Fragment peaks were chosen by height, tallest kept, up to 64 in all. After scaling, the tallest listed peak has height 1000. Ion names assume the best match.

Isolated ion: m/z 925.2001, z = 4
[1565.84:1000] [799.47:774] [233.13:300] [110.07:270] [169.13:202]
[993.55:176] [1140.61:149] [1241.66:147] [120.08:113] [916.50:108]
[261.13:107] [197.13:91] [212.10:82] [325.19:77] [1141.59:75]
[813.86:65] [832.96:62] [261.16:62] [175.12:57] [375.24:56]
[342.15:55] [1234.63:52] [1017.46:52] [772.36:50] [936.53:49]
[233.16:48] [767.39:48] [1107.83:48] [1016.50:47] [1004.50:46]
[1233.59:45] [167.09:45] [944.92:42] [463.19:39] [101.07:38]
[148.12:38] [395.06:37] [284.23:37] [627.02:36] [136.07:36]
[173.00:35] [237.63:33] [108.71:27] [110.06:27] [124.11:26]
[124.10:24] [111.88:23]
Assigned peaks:
  175.12 y1 +R
  375.24 y3 +SL
  799.47 y7
  936.53 y8 +H
  993.55 y9 +G
  1140.61 y10 +F
  1241.66 y11 +T
  1565.84 y14 +PNI
  832.96 y15^2 +V
  1233.59 y22^2
  261.13 b2 +M[+15.9949]L
  463.19 b4 +DS
  1017.46 b18^2
  197.13 b2-CH4SO
  233.13 a2
  212.10 internal-PN
  325.19 internal-PNI
  342.15 internal-GHF
  110.07 imm H
  120.08 imm F
  136.07 imm Y
Candidate peptides: {"M[+15.9949]LDSGADYLHLDVMDGHFVPNITFGHPVVESLR": "85%", "other": "15%"}
Modifications: oxidation on M1
Elemental formula: C165H249N43O50S2
Calculated monoisotopic mass: 3696.7705 Da
Precursor error: +0.2 ppm
Intensity explained: 74%
Cleavages seen: 12 of 32
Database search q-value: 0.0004
Neutral mass: 3696.771 Da
Stretches of unproven order: M1-L2, D3-S4, G5-L11, D12-F18, P20-I22, P27-E30, S31-L32

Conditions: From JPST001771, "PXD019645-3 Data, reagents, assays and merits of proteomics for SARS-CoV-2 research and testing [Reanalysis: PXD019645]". The sample: material: cells. Digested with trypsin. Source instrument: Orbitrap Fusion Lumos.